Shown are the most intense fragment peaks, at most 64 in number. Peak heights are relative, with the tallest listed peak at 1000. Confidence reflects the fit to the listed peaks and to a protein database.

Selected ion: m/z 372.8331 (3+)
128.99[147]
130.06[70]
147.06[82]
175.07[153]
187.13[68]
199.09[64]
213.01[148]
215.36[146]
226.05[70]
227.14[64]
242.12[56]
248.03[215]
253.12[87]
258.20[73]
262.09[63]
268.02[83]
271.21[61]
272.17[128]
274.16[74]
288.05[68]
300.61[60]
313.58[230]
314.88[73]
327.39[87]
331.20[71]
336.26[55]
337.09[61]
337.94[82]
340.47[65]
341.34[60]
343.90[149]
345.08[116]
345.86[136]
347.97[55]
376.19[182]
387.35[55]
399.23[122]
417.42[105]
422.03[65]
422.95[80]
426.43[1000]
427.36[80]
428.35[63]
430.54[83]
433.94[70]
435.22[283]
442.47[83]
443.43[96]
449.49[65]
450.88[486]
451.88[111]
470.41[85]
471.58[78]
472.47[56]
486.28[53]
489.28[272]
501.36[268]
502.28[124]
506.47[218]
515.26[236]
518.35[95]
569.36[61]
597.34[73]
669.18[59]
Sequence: SC(cam)QDHLNSR [0.99]
Modifications: carbamidomethylation on C2
Calculated monoisotopic mass: 1115.4778 Da
Explained intensity: 33%
Bond coverage: 7 of 8
Neutral mass: 1115.477 Da
Matched peaks:
128.99[147] <?>
130.06[70] <?>
147.06[82] <?>
175.07[153] <y1+>
187.13[68] <?>
199.09[64] <?>
213.01[148] <?>
215.36[146] <?>
226.05[70] <?>
227.14[64] <?>
242.12[56] <?>
248.03[215] <b2+>
253.12[87] <?>
258.20[73] <?>
262.09[63] <y2+>
268.02[83] <?>
271.21[61] <?>
272.17[128] <?>
274.16[74] <?>
288.05[68] <?>
300.61[60] <?>
313.58[230] <y5++>
314.88[73] <?>
327.39[87] <?>
331.20[71] <?>
336.26[55] <?>
337.09[61] <?>
337.94[82] <?>
340.47[65] <?>
341.34[60] <?>
343.90[149] <?>
345.08[116] <?>
345.86[136] <?>
347.97[55] <?>
376.19[182] <y3+>
387.35[55] <?>
399.23[122] <?>
417.42[105] <?>
422.03[65] <?>
422.95[80] <?>
426.43[1000] <y7-H2O++>
427.36[80] <?>
428.35[63] <?>
430.54[83] <?>
433.94[70] <?>
435.22[283] <y7++>
442.47[83] <?>
443.43[96] <?>
449.49[65] <?>
450.88[486] <?>
451.88[111] <?>
470.41[85] <?>
471.58[78] <?>
472.47[56] <?>
486.28[53] <?>
489.28[272] <y4+>
501.36[268] <?>
502.28[124] <?>
506.47[218] <?>
515.26[236] <y8++>
518.35[95] <?>
569.36[61] <?>
597.34[73] <?>
669.18[59] <?>

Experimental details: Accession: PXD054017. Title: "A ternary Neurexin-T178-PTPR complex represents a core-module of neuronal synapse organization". Species listed for the study: Mus musculus and Rattus norvegicus. Experimental condition: material: brain membrane fraction; treatment: affinity purification with anti-NRX1A; method: Orbitrap Elite, CID top10. Enzyme used for proteolysis: trypsin. Fragment tolerance: 0.5 m/z.